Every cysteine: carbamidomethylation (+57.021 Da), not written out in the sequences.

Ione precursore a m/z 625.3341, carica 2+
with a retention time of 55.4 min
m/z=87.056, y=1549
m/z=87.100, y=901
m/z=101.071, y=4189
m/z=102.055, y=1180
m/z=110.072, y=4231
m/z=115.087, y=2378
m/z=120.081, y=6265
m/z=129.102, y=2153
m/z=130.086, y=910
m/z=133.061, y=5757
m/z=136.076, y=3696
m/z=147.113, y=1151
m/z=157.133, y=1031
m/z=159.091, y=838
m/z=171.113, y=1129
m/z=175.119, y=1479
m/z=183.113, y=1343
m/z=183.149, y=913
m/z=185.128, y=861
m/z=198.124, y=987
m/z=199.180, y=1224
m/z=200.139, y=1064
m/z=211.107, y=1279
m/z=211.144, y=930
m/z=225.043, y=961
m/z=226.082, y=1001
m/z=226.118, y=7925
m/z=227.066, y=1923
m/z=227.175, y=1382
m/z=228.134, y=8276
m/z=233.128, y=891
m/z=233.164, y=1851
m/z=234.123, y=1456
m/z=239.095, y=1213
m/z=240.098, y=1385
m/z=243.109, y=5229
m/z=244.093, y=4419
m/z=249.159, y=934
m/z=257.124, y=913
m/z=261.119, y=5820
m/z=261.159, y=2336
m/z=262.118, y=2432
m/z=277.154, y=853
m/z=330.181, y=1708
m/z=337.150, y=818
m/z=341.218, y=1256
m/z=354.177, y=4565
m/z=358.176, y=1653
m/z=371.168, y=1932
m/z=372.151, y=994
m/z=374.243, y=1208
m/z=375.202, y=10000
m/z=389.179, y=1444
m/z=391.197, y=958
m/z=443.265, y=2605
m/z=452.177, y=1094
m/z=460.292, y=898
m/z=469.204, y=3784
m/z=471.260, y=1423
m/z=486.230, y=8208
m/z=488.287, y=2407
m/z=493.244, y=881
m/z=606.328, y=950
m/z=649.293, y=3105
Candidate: LNFLLYPQQN (99%)
PTMs: none
Calculated mass: 1248.6503 Da
Precursor mass error: +2.7 ppm
Explained intensity: 74%
Bond coverage: 8 of 9
Protein: Heme transporter protein HuvB, putative periplasmic binding protein (huvB, B6EN28)
Species: Aliivibrio salmonicida
Residues whose order the peaks leave open: L1-N2
Identified fragments:
87.056,immonium N
101.071,immonium Q
120.081,immonium F
133.061,y1
136.076,immonium Y
198.124,internal-PQ-CO
199.180,internal-LL-CO
200.139,a2
211.107,b2-NH3
226.118,internal-PQ
227.175,internal-LL
228.134,b2
233.164,internal-FL-CO
234.123,internal-NF-CO
243.109,y2-H2O
244.093,y2-NH3
249.159,internal-LY-CO
257.124,internal-QQ
261.119,y2
261.159,internal-FL
262.118,internal-NF
277.154,internal-LY
354.177,internal-PQQ
358.176,b3-NH3
371.168,y3-H2O
372.151,y3-NH3
374.243,internal-FLL
375.202,b3
389.179,y3
460.292,a4
469.204,y4-NH3
471.260,b4-NH3
486.230,y4
488.287,b4
649.293,y5

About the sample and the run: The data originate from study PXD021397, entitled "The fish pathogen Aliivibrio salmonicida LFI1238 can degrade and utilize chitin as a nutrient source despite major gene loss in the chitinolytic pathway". Sample source (organism): Aliivibrio salmonicida LFI1238. The sample: strain: LFI1238; medium: minimal medium with 1% beta-chitin as sole carbon source; time: mid-exponential phase. Cleaved with trypsin. Acquired on Q Exactive with HCD.